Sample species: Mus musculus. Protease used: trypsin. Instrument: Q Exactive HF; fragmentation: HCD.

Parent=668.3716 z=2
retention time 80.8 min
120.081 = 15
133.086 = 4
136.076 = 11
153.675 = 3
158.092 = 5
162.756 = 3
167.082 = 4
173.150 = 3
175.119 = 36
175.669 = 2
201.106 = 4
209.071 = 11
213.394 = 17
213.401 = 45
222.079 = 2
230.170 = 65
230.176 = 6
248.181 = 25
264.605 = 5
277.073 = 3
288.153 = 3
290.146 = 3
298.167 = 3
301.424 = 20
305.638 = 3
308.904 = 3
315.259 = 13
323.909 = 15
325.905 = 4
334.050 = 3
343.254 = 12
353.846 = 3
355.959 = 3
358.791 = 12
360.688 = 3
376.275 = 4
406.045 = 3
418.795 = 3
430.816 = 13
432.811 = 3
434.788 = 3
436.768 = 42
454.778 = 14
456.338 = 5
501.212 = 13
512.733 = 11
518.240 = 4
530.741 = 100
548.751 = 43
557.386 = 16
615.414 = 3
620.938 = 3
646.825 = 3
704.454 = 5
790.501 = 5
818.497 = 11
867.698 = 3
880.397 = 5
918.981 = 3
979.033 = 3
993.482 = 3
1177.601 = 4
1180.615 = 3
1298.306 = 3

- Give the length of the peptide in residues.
  9 residues long.

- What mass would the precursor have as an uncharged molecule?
  1334.729 Da, the result of (m/z minus 1.00728) times 2.

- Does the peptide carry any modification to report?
  Affirmative: a TMT 6/10/11-plex tag on the N-terminus.

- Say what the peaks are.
  y1 (175.119), y2 (290.146), y4 (518.240), y7 (880.397), y8 (993.482), b1 (343.254), b2 (456.338), b3 (557.386), b4 (704.454), b5 (818.497), y1-NH3 (158.092), y4-NH3 (501.212), a1 (315.259), a5 (790.501), imm F (120.081), whole tag (230.170)

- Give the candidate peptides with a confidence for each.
  [+229.1629]-ILTFNPMDR - 0.99

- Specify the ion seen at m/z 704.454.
  m/z 704.454 is due to b4, that is, the first 4 residues (ILTF), charge 1+.

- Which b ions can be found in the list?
  b1, b2, b3, b4 and b5.

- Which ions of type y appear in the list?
  y1, y2, y4, y7 and y8.

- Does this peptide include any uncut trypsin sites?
  No missed sites.